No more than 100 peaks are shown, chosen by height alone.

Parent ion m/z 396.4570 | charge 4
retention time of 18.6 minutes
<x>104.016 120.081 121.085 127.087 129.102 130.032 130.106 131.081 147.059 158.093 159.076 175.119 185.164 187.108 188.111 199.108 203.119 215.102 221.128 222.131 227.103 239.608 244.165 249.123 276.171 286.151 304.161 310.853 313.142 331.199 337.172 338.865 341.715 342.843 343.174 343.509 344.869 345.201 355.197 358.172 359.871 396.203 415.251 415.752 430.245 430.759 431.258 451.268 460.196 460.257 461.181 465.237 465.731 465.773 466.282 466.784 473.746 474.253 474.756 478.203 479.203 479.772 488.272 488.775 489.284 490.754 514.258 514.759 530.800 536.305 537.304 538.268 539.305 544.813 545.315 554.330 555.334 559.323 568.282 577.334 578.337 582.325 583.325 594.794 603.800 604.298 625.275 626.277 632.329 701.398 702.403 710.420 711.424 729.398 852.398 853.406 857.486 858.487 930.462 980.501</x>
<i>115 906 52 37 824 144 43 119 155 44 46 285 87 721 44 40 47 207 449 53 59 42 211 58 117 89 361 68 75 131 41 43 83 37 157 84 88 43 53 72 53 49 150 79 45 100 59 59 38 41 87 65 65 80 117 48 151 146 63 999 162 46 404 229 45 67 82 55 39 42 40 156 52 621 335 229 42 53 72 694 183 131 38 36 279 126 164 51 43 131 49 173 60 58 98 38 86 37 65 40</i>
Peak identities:
478.203: y3+
120.081: immonium F
221.128: a2+
304.161: y2+
175.119: y1+
603.800: y10++
625.275: y4+
479.203: y3+ isotope
582.325: PEKGGL internal
604.298: y10++ isotope
852.398: y7+
286.151: y2-H2O+
461.181: y3-NH3+
313.142: y4++
490.754: y8++
249.123: b2+
355.197: KPE internal
222.131: a2+ isotope
121.085: immonium F isotope
626.277: y4+ isotope
479.772: b9++
158.093: y1-NH3+
239.608: y3++
980.501: y8+
853.406: y7+ isotope
460.196: y3-H2O+
583.325: PEKGGL internal isotope
594.794: y10-H2O++
Interpretation: TFKPEKGGLFC(pam)ER
Confidence: 90%
PTMs: propionamide on C11; Monoisotopic mass: 1581.7973 Da; Error: +1.0 ppm; Share of listed intensity explained: 34%; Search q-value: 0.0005; Species: Akkermansia muciniphila; Measured neutral mass: 1581.799 Da

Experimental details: Organism: Akkermansia muciniphila ATCC BAA-835. The sample: strain: MucT (ATCC BAA-835); material: cells; medium: basal medium; treatment: vehicle control; time: 12 h. Enzyme used for proteolysis: trypsin. Mass spectrometer Orbitrap Exploris 480, fragmentation HCD.